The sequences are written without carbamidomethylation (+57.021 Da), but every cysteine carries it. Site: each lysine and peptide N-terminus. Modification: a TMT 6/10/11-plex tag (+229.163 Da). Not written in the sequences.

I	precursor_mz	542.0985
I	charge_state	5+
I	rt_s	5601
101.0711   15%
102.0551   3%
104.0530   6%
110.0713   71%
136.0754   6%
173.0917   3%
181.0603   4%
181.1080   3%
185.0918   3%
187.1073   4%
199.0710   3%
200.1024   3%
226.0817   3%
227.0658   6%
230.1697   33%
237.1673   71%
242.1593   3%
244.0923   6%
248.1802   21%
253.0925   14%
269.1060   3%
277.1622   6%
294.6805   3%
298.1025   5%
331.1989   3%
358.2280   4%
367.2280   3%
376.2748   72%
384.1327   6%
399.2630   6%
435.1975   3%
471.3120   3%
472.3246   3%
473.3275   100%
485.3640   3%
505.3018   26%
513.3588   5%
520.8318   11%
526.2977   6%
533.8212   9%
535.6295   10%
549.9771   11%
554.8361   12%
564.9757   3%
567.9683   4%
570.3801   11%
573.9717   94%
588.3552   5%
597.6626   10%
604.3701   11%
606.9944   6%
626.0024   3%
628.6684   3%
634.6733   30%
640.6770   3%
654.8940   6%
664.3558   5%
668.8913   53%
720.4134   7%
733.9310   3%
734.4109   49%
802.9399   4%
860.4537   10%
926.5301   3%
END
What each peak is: 376.2748 y1+ +K | 473.3275 y2+ +P | 237.1673 y2++ | 588.3552 y3+ +D | 294.6805 y3++ | 358.2280 b1+ +Q | 471.3120 b2+ +L | 570.3801 b3+ +V | 399.2630 b5++ +AR | 505.3018 b7++ +PD | 554.8361 b8++ +V | 604.3701 b9++ +V | 668.8913 b10++ +E | 734.4109 b11++ +M | 802.9399 b12++ +H | 535.6295 b12+++ | 860.4537 b13++ +D | 573.9717 b13+++ | 606.9944 b14+++ +V | 640.6770 b15+++ +T | 664.3558 b16+++ +A | 173.0917 internal-TA | 200.1024 internal-AQ | 244.0923 internal-QD | 253.0925 internal-HD | 269.1060 internal-MH | 384.1327 internal-MHD | 101.0711 Imm-Q | 102.0551 Imm-E | 104.0530 Imm-M | 110.0713 Imm-H | 230.1697 cleaved tag
Interpretation: QLVARPDVVEMHDVTAQDPK (very strong, 99%)
PTMs: only the fixed ones; Molecular formula: C112[13C]8H198N30[15N]2O36S; Calculated mass: 2705.4576 Da; Cleavages seen: 17 of 19; Protein match: Splicing factor 3B subunit 2 (Sf3b2, Q3UJB0); Protein positions: 450-469; Taxon: Mus musculus; Observed mass: 2705.456 Da; Residues the ladder does not order: A4-R5, P6-D7

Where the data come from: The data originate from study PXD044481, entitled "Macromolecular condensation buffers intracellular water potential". The analysed material came from Mus musculus. Recorded for this sample: material: primary lung fibroblasts; tmt channels: control, hypoosmotic, hyperosmotic, low temperature, high temperature (duplicates) mixed in one run. The peptides come from proteins digested with trypsin. MS2 spectra: HCD, acquired on Q Exactive.